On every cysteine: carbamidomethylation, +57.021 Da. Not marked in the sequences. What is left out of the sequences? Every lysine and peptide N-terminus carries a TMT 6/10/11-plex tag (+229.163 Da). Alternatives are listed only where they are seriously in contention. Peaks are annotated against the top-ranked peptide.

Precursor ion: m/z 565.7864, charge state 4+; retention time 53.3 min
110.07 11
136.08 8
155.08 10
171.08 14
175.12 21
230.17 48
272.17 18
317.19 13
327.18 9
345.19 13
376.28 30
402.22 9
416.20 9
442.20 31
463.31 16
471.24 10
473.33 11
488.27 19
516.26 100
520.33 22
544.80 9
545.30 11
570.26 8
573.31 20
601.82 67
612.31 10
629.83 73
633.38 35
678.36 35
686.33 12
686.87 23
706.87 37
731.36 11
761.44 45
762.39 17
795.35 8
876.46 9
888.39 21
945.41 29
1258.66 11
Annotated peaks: 376.28: y1, 463.31: y2, 520.33: y3, 633.38: y4, 317.19: y4^2, 761.44: y6, 876.46: y7, 545.30: y9^2, 601.82: y10^2, 686.87: y12^2, 402.22: b2, 516.26: b3, 686.33: b5, 888.39: b7, 945.41: b8, 678.36: y12-17^2, 488.27: a3, 171.08: int P[Oxidation]G, 327.18: int P[Oxidation]GR, 442.20: int P[Oxidation]GRD, 570.26: int P[Oxidation]GRDGA, 230.17: whole tag
Top hit: DGNP[Oxidation]GSDGLP[Oxidation]GRDGAP[Oxidation]GSK (0.75)
Precursor neutral mass: 2259.116 Da

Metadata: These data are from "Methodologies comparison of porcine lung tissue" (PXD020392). Sample species: Sus scrofa domesticus. Experimental condition: material: lung tissue; tmt mix: control and hydrogen sulfide inhalation lung samples; fraction: fraction 4. Proteins were digested with trypsin. Fragment spectra were generated by HCD and measured on Orbitrap Fusion Lumos.